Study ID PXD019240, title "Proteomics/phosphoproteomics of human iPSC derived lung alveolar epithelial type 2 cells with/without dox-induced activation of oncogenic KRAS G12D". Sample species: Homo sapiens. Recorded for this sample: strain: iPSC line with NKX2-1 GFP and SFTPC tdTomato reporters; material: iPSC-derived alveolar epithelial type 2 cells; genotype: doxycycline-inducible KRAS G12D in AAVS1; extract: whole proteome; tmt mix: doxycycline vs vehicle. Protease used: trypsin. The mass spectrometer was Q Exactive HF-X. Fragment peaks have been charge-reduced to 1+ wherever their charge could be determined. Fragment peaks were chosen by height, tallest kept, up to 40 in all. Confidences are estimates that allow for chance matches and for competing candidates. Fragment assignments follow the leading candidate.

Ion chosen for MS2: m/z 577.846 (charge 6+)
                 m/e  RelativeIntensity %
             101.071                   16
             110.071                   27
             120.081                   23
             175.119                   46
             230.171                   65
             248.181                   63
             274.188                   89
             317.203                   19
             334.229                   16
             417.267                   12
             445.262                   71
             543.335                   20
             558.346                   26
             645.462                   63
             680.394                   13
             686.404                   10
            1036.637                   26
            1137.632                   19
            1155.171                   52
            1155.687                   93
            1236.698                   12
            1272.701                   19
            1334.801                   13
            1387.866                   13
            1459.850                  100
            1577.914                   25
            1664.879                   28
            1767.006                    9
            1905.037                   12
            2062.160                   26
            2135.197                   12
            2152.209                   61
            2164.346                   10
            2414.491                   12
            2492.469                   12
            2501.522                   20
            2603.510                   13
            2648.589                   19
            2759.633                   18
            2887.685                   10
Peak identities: 175.119 [y1], 1334.801 [y10], 2164.346 [y13], 2414.491 [y15], 2501.522 [y16], 2648.589 [y17], 317.203 [b1], 445.262 [b2], 558.346 [b3], 686.404 [b4], 2759.633 [y18-NH3], 2887.685 [y19-NH3], 1155.687 [b14-H2O^2], 417.267 [a2], 101.071 [imm(Q)], 110.071 [imm(H)], 120.081 [imm(F)], 230.171 [cleaved tag]
Candidates:
1) (+229.16)-SQLQQFSHIK(+229.16)K(+229.16)DVTLSK(+229.16)PSFAR, probability 90%
Mods: a TMT 6/10/11-plex tag on the N-terminus, a TMT 6/10/11-plex tag on K10, a TMT 6/10/11-plex tag on K11 and a TMT 6/10/11-plex tag on K17
Molecular formula: C146[13C]16H265N37[15N]4O41
Share of listed intensity explained: 42%
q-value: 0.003
From protein: Zinc finger CCCH domain-containing protein 4 (ZC3H4, Q9UPT8)